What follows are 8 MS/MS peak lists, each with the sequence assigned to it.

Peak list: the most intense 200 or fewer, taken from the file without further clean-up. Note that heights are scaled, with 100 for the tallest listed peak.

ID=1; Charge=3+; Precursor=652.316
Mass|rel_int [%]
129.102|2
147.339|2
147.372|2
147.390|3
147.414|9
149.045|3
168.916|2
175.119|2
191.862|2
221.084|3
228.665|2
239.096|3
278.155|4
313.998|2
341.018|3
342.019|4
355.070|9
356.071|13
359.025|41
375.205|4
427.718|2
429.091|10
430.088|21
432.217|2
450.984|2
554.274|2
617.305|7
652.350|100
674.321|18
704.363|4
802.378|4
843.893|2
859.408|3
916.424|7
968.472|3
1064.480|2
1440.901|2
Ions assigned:
175.119	y1 +R
375.205	y3 +EA
432.217	y4 +G
617.305	y7 +GGA
674.321	y8 +G
802.378	y10 +GA
859.408	y11 +G
916.424	y12 +G
968.472	b13
Putative IDs:
1) VLGAAEAGGAGGGAGGGAGGGAGEAR - 90%
Mods: none; Monoisotopic mass: 1953.9253 Da; Intensity explained: 16%; Protein match: Exocyst complex component 1 (LOC113505914, A0A7E5WUR5)

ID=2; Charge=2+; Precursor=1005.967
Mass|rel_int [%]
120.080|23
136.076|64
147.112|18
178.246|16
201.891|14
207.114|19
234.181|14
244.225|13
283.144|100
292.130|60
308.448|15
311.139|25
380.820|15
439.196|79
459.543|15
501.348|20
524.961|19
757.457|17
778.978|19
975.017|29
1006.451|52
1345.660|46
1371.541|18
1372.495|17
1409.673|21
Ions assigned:
147.112	y1 +K
757.457	y6
1409.673	y11
311.139	b2 +FY
439.196	b3 +Q
283.144	a2
292.130	int(YQ)
120.080	immonium F
136.076	immonium Y
Putative IDs:
1) FYQYFNEDM(ox)QQQIIK - 90%
Mods: oxidation on M9; Monoisotopic mass: 2009.9193 Da; Intensity explained: 54%

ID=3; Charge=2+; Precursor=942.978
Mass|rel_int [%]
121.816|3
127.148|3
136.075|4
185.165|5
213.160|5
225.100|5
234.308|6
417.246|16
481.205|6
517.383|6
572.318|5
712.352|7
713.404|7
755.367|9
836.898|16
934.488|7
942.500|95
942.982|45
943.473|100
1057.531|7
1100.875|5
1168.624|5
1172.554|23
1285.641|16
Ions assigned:
417.246	y3 +IER
1057.531	y9
1172.554	y10 +D
1285.641	y11 +L
755.367	y13^2+ +SH
836.898	y14^2+ +Y
213.160	b2 +VL
713.404	b6
185.165	a2
942.982	parent^2+
225.100	int(SH)
481.205	int(HLDD)
136.075	immonium Y
Putative IDs:
1) VLYSHLDDPKGQDIER - 90%
Mods: none; Monoisotopic mass: 1883.9377 Da; Intensity explained: 40%; Protein match: Aconitate hydratase, mitochondrial (LOC113494725, A0A7E5VL02)

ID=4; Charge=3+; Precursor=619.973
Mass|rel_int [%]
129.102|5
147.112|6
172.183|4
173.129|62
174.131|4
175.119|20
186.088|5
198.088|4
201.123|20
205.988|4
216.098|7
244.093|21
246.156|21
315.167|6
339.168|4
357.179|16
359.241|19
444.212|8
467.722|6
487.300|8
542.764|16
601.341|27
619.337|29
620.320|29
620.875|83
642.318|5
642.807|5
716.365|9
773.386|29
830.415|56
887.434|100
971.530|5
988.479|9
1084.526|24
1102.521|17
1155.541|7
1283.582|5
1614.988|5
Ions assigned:
175.119	y1 +R
246.156	y2 +A
359.241	y3 +L
487.300	y4 +Q
601.341	y5 +N
716.365	y6 +D
773.386	y7 +G
830.415	y8 +G
887.434	y9 +G
988.479	y10 +T
1102.521	y12 +GG
201.123	b2 +SL
315.167	b3 +N
444.212	b4 +E
1084.526	y12-18
542.764	y12-18^2+
1155.541	y13-18
642.807	y15-17^2+
173.129	a2
186.088	int(AGG)
198.088	int(GGT-18)
216.098	int(GGT)
244.093	int(NE)
339.168	int(LNE-18)
357.179	int(LNE)
174.131	a2 isotope
Putative IDs:
1) SLNELGAAGGTGGGDNQLAR - 99%
Mods: none; Monoisotopic mass: 1856.8977 Da; Intensity explained: 74%; Protein match: Eukaryotic translation initiation factor 4E transporter-like isoform X1 (LOC113502900, A0A7E5WID0)

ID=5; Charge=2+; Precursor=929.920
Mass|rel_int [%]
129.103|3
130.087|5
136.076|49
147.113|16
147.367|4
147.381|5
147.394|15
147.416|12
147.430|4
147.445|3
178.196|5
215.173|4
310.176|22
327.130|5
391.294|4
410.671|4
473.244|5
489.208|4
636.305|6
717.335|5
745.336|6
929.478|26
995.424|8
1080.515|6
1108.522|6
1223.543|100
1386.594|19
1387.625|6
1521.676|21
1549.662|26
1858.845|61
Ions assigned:
147.113	y1 +K
310.176	y2 +Y
473.244	y3 +Y
636.305	y4 +Y
745.336	b6
995.424	b8 +SY
1108.522	b9 +I
1223.543	b10 +D
1386.594	b11 +Y
1549.662	b12 +Y
129.103	y1-18
130.087	y1-17
489.208	b8-18^2+
717.335	a6
1080.515	a9
1521.676	a12
1858.845	parent
136.076	immonium Y
Putative IDs:
1) MRDENVSYIDYYYK - 99%
Mods: none; Monoisotopic mass: 1857.8244 Da; Intensity explained: 79%; Protein match: Piwi-like protein Siwi (LOC113497222, A0A7E5VWI4)

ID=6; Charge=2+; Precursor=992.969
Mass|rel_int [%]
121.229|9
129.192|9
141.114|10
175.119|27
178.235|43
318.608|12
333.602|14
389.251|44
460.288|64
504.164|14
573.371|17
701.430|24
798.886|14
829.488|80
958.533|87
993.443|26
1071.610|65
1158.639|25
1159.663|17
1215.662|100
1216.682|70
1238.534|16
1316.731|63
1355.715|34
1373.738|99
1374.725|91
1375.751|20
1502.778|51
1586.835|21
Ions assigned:
175.119	y1 +R
389.251	y3 +TL
460.288	y4 +A
573.371	y5 +L
701.430	y6 +Q
829.488	y7 +Q
958.533	y8 +E
1071.610	y9 +L
1158.639	y10 +S
1215.662	y11 +G
1373.738	y13 +GT
1502.778	y14 +E
1355.715	y13-18
Putative IDs:
1) TSM(ox)M(ox)EGTGSLEQQLATLR - 99%
Mods: oxidation on M3 and oxidation on M4; Monoisotopic mass: 1983.9241 Da; Intensity explained: 61%; Protein match: Spectrin alpha chain isoform X1 (LOC113494614, A0A7E5VKL6)

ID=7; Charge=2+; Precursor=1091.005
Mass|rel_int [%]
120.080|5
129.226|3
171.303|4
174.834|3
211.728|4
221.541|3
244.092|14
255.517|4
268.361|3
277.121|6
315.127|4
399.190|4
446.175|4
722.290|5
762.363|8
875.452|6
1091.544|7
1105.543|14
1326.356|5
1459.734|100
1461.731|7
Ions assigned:
762.363	y7
875.452	y8 +I
1105.543	y10 +TE
1459.734	y14
446.175	b4
722.290	b6 +FE
244.092	int(QD)
277.121	int(FE)
120.080	immonium F
Putative IDs:
1) MAQDFEPASVTEITDQEAAK - 90%
Mods: none; Monoisotopic mass: 2179.9943 Da; Intensity explained: 76%; Protein match: Nuclear migration protein nudC (LOC113494922, A0A7E5VLS0)

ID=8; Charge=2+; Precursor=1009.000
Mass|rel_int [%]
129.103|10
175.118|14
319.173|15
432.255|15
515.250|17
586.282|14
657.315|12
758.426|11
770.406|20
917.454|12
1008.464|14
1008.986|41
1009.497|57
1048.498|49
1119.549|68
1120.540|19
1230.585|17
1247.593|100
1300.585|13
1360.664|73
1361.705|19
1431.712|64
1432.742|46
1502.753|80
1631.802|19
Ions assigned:
175.118	y1 +R
319.173	y3 +GS
432.255	y4 +L
917.454	y8
1048.498	y9 +M
1119.549	y10 +A
1247.593	y11 +Q
1360.664	y12 +I
1431.712	y13 +A
1502.753	y14 +A
1631.802	y15 +E
515.250	b5
586.282	b6 +A
657.315	b7 +A
770.406	b8 +I
1230.585	y11-17
Putative IDs:
1) KADAEAAIQAMNGQWLGSR - 99%
Mods: none; Monoisotopic mass: 2015.9847 Da; Intensity explained: 72%

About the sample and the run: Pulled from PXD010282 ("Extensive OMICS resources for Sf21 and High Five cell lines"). The study covers Spodoptera frugiperda and Trichoplusia ni. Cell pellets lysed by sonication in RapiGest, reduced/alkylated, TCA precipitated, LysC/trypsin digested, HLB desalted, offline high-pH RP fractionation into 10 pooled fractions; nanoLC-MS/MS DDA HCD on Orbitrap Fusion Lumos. The protease used was trypsin. Peaks come from MaxQuant's processed lists, in which most multiply charged fragments are given as 1+.